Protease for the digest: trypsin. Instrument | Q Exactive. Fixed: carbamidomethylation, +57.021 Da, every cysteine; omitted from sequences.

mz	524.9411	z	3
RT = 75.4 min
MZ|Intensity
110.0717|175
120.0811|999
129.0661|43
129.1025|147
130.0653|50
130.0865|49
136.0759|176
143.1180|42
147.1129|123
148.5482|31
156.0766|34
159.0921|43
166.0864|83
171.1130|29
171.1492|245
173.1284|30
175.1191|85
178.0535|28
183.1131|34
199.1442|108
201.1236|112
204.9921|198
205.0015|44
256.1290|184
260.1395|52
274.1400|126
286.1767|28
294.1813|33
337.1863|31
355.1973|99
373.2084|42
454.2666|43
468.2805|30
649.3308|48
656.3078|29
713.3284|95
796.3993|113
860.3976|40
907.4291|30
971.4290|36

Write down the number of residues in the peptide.
Residues: 14.

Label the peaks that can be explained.
ion	m/z
imm. F	120.0811
y1-H2O	129.1025
y1-NH3	130.0865
y1	147.1129
a2	171.1492
b2	199.1442
internal VSS-H2O	256.1290
internal VSS	274.1400
b3	286.1767
y2	294.1813
b4-H2O	355.1973
b4	373.2084
b5-H2O	454.2666
y6-CH4SO	649.3308
y5	656.3078
y6	713.3284
y7-CH4SO	796.3993
y7	860.3976
y8-NH3	971.4290

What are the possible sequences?
VVSSVLQFGNM[Oxidation]TFK
Match confidence: 99%

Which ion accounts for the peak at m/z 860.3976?
mz=860.3976; ion=y7; description=the last 7 residues (FGNMTFK), charge 1+

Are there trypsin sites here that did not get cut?
None.

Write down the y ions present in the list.
y1, y2, y5, y6 and y7.

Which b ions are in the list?
b2, b3 and b4.